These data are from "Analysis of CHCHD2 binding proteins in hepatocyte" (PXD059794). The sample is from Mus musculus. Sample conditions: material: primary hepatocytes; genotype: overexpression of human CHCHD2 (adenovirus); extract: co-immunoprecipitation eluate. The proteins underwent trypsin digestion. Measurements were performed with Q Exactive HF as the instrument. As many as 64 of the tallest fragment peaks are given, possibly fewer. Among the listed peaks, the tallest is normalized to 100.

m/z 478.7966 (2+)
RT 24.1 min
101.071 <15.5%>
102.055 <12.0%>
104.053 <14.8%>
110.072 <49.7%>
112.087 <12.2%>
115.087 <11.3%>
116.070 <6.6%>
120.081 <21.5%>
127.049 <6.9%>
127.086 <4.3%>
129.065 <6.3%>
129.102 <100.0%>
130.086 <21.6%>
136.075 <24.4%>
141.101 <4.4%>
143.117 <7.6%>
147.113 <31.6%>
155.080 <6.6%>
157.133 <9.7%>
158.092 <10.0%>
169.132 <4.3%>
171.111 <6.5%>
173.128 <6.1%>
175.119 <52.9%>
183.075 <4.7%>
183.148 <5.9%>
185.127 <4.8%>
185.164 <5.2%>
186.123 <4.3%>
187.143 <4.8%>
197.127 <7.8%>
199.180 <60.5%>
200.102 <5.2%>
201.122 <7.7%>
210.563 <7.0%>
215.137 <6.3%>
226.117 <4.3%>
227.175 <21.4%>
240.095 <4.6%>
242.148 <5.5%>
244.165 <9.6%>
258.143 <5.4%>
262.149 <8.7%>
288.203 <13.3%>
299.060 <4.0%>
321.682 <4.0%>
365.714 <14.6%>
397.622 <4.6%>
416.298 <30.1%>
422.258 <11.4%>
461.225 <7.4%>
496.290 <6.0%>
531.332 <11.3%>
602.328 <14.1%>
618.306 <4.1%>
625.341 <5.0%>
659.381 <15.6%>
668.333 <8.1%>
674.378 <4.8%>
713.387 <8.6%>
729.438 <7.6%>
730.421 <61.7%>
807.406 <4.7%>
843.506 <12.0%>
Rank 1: LLAQDIRK
Estimated probability: 0.99
PTMs: none; Calculated mass: 955.5815 Da; Cleavages seen: 5 of 7; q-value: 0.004; Source protein: Epoxide hydrolase 1 (Ephx1, Q9D379); Observed mass: 955.579 Da; Order taken from the database: Q4-D5, I6-R7
Peaks accounted for:
- y1 +K, 147.113
- y3 +IR, 416.298
- y5 +QD, 659.381
- y6 +A, 730.421
- y6++, 365.714
- y7 +L, 843.506
- y7++, 422.258
- b2 +LL, 227.175
- y1-H2O, 129.102
- y1-NH3, 130.086
- y5-NH3++, 321.682
- a2, 199.180
- immonium Q, 101.071
- immonium R-NH3, 112.087